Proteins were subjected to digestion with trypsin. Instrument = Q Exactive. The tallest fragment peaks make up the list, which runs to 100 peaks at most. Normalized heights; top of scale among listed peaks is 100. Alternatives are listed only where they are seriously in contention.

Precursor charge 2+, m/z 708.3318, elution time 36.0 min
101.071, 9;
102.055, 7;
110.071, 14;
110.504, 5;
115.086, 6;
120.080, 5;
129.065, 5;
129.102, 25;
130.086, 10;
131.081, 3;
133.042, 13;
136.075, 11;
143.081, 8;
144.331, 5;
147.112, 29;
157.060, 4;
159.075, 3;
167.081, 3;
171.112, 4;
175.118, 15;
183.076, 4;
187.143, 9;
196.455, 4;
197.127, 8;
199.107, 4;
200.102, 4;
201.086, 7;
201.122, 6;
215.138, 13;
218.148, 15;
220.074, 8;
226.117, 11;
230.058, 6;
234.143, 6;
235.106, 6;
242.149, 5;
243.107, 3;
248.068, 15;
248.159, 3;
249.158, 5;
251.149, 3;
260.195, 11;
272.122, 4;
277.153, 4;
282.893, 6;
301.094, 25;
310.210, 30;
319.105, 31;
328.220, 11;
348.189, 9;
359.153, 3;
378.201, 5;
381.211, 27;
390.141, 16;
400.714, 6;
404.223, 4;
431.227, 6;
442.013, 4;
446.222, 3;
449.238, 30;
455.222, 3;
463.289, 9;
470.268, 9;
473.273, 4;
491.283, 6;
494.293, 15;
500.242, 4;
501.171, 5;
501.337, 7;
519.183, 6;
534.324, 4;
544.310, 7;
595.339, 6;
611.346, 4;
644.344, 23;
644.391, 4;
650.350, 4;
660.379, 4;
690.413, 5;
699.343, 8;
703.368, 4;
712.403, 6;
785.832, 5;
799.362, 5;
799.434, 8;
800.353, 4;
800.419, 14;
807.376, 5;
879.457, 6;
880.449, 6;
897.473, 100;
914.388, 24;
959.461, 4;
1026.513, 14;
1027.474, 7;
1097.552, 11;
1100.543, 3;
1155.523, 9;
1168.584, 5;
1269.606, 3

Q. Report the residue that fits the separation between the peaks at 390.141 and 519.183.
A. The match is glutamate (E): gap 129.042, residue mass 129.043.

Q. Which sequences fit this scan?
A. C(+57.02)SAAEPPGLETQR - 99%

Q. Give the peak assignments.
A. {"immonium Q": 101.071, "immonium E": 102.055, "a1": 133.042, "y1": 175.118, "a2": 220.074, "b2-H2O": 230.058, "b2": 248.068, "int(AAE)": 272.122, "b3-H2O": 301.094, "b3": 319.105, "int(ETQ)": 359.153, "b4": 390.141, "y7^2": 400.714, "y3": 404.223, "y8^2": 449.238, "b5-H2O": 501.171, "b5": 519.183, "y6": 703.368, "y7": 800.419, "y8-H2O": 879.457, "y8-NH3": 880.449, "y8": 897.473, "y9": 1026.513, "y10": 1097.552, "y11": 1168.584}
Further peaks fit a co-eluting peptide: DREQQAADLQLK, 2+, precursor 707.87. Ions: y1 147.112, y2 260.195, y4 501.337, b7 799.362, b8 914.388, b9 1027.474, b10 1155.523